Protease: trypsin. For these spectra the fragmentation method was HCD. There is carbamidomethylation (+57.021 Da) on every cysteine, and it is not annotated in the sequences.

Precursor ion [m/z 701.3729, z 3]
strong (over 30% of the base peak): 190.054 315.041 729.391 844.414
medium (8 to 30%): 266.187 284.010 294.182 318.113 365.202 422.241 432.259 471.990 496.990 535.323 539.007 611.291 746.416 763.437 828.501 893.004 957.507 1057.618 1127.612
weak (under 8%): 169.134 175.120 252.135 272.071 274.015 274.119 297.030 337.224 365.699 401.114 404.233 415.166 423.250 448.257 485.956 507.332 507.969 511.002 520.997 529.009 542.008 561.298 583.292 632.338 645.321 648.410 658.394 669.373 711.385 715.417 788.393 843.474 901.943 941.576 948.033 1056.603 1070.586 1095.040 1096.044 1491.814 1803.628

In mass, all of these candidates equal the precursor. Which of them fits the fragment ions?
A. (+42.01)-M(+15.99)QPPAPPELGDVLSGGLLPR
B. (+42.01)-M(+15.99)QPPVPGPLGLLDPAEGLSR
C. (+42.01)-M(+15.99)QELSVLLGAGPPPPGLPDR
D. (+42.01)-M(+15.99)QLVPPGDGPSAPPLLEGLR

It is B, (+42.01)-M(+15.99)QPPVPGPLGLLDPAEGLSR. b and y ions matched to peaks: 5 for A, 18 for B, 4 for C and 5 for D.

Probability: 0.99
Peaks accounted for:
175.120	y1
190.054	b1
252.135	internal-PGP
294.182	internal-PPV
318.113	b2
365.202	y7(2+)
415.166	b3
422.241	internal-QPPV
432.259	y4
448.257	internal-PPVPG
535.323	internal-PGPLGL
561.298	y5
583.292	a5
611.291	b5
632.338	y6
669.373	y13(2+)
711.385	y7-H2O
729.391	y7
746.416	y15(2+)
844.414	y8
893.004	y18(2+)
948.033	y19-H2O(2+)
957.507	y9
1070.586	y10
1127.612	y11
1491.814	y15